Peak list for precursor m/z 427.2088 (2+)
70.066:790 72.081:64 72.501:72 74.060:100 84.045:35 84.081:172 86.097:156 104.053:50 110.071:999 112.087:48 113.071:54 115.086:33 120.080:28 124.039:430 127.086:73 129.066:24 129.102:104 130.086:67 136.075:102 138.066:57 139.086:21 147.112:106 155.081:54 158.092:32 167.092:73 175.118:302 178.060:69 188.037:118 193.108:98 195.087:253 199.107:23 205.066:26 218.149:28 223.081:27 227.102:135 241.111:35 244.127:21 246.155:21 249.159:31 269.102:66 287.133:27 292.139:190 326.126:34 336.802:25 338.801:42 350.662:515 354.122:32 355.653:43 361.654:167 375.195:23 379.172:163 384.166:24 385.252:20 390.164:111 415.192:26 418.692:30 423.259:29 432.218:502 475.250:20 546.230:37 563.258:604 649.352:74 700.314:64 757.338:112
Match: GM[+15.9949]PEYIK [moderate, 75%]
Peak annotations: 70.066 = P immonium; 84.081 = K-17 immonium; 86.097 = L/I immonium; 147.112 = y1; 129.102 = y1-18; 136.075 = Y immonium; 649.352 = y5; 130.086 = y1-17; 104.053 = M immonium; 84.045 = E-18 immonium; 418.692 = precursor-17(2+); 423.259 = y3; 205.066 = b2

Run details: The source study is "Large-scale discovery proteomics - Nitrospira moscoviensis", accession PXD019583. The sample material stems from Nitrospira moscoviensis. Experimental condition: run type: fraction series; strain: M-1; genome: NZ_CP011801.1; material: cells; medium: NOB mineral salts medium with nitrite; setting: membrane bioreactor, steady state; extract: soluble protein fraction, high pH reversed-phase fractionated; fraction: high pH fraction 3. The proteins underwent trypsin digestion. The mass spectrometer was Q Exactive.